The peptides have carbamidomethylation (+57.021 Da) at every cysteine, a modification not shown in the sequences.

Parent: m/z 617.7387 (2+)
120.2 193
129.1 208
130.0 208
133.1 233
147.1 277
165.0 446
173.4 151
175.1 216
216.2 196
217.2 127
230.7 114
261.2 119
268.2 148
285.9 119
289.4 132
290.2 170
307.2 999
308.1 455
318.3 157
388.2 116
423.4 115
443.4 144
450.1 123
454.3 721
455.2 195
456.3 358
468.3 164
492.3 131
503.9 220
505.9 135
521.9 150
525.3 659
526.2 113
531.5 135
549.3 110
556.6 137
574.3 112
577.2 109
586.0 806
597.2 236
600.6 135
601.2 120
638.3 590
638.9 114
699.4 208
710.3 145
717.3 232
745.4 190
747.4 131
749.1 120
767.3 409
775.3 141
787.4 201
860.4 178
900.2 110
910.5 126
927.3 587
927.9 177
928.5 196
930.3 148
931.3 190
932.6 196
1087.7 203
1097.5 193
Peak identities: y1-H2O+ at 129.1, y1+ at 147.1, b2-H2O+ or y2-NH3+ at 290.2, y2+ at 307.2, b3-H2O+ at 450.1, y3+ at 454.3, y3+ 13C at 455.2, b3+ at 468.3, y4+ at 525.3, y4+ 13C at 526.2, b4+ at 597.2, y5+ at 638.3, b5+ at 710.3, y6+ at 767.3, y7+ at 927.3
Peptide: M(+15.99)CCELAFCK
Assignment confidence: 0.99
Elemental formula: C49H79N13O16S4 | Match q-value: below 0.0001 | Neutral mass: 1233.463 Da | Residues whose order the peaks leave open: M1-C2

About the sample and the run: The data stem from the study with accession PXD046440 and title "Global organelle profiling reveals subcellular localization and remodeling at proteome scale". The study's record names Homo sapiens and Human coronavirus OC43. Conditions of this sample: strain: HEK293; material: cells. The peptides come from proteins digested with trypsin. Note that the data were acquired on Orbitrap Fusion Lumos with HCD fragmentation. The fragment scans are low resolution (about ±0.5 m/z).